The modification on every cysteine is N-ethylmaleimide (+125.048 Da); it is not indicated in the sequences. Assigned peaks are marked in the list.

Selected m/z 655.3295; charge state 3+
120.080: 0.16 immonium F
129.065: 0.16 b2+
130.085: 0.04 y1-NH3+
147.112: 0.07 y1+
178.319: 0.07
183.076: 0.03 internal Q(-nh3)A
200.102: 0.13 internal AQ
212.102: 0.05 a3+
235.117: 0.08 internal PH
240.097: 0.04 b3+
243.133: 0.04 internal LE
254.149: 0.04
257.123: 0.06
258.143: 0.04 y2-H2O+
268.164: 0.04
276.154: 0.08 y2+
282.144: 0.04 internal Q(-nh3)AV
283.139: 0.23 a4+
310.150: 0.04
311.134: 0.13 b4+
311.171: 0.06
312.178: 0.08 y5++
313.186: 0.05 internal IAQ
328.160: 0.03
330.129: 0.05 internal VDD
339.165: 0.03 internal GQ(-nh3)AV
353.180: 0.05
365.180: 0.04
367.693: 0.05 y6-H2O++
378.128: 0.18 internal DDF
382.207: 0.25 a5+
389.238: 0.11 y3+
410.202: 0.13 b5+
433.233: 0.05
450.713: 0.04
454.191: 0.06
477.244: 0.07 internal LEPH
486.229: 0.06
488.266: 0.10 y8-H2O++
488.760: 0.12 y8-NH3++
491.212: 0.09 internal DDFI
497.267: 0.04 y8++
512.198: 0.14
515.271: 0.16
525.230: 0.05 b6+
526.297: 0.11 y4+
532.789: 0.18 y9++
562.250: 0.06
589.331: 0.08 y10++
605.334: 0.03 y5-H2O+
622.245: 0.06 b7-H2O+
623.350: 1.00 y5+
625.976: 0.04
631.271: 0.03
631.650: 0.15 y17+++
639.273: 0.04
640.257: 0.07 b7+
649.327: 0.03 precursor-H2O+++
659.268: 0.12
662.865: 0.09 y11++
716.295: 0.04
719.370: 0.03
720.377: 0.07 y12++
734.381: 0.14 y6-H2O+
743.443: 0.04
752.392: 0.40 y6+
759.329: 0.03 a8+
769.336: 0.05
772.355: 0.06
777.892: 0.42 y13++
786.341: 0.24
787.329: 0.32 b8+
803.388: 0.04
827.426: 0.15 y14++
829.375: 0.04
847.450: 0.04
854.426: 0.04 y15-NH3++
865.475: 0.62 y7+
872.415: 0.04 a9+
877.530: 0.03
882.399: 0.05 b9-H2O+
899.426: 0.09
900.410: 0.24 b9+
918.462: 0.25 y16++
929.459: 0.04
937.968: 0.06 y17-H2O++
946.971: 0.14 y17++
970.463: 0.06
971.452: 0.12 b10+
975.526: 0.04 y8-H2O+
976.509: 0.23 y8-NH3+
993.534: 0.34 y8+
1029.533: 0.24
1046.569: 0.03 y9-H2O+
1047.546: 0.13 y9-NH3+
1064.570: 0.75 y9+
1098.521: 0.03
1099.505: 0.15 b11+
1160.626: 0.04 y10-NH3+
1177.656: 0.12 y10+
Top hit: AGQ(-nh3)AVDDFIAQLEPHLEK
Confidence: 45%
Alternative assignments: something unlisted (55%)

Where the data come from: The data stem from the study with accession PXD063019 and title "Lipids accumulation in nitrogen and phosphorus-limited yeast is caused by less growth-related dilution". The study covers Yarrowia lipolytica and Rhodotorula toruloides. Experimental condition: strain: IFO0880; material: cells; method: label-free data-dependent acquisition, Orbitrap Fusion Lumos. Proteolytic enzyme: trypsin. For these spectra the fragmentation method was HCD.